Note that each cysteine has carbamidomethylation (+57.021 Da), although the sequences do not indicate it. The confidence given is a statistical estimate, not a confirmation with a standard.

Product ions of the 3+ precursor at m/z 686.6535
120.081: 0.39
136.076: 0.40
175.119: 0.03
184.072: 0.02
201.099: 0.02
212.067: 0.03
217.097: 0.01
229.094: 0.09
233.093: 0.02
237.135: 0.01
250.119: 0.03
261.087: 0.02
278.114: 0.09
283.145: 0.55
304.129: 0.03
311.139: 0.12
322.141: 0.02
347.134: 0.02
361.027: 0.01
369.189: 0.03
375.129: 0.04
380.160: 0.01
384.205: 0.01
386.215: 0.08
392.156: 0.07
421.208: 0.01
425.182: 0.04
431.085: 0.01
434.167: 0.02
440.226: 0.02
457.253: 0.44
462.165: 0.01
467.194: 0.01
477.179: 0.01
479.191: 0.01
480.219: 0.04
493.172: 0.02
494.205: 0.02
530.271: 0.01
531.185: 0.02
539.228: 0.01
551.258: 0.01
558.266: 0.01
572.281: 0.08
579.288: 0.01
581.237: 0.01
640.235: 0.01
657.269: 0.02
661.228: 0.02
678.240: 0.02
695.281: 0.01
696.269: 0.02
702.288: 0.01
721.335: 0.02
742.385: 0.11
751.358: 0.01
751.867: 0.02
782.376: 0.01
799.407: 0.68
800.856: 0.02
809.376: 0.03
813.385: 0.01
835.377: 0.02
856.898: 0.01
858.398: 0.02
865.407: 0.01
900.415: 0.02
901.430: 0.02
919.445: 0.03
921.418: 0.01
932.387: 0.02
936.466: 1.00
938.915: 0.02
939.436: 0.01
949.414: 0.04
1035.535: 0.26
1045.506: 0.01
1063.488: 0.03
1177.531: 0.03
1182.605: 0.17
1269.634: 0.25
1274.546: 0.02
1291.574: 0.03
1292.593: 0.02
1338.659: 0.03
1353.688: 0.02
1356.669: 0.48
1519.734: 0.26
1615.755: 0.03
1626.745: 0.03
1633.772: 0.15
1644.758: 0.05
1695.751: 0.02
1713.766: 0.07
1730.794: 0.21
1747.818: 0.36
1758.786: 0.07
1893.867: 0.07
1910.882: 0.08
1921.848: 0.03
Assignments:
175.119,y1
386.215,y3
457.253,y4
572.281,y5
742.385,y7
799.407,y8
936.466,y9
1035.535,y10
1182.605,y11
1269.634,y12
1356.669,y13
1519.734,y14
1633.772,y15
1747.818,y16
1910.882,y17
311.139,b2
425.182,b3
539.228,b4
702.288,b5
369.189,y3-NH3
440.226,y4-NH3
782.376,y8-NH3
919.445,y9-NH3
1338.659,y13-H2O
751.358,y14-H2O 2+
1615.755,y15-H2O
1730.794,y16-NH3
865.407,y16-H2O 2+
1893.867,y17-NH3
283.145,a2
201.099,int(NN-CO)
229.094,int(NN)
237.135,int(VH)
250.119,int(YN-CO)
278.114,int(YN)
304.129,int(SSF-H2O)
322.141,int(SSF)
384.205,int(FVH)
392.156,int(YNN)
421.208,int(SSFV)
479.191,int(NNYS)
120.081,imm(F)
136.076,imm(Y)
Suggested sequence: FYNNYSSFVHGGLDAPNR
Confidence: very high
Chemical formula: C93H128N26O28
Calculated monoisotopic mass: 2056.9391 Da
Mass error: -0.2 ppm
Intensity explained: 85%
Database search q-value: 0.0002
Order taken from the database: G12-L13, P16-N17

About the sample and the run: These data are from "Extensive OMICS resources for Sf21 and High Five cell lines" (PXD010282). Species in the dataset: Spodoptera frugiperda and Trichoplusia ni. Conditions of this sample: strain: High Five; material: cells; extract: tryptic peptides, high pH reversed-phase prefractionated; method: MaxQuant Andromeda peak list, HCD FTMS. Proteins were digested with trypsin. Charge deconvolution was applied to those fragments whose charge was readable.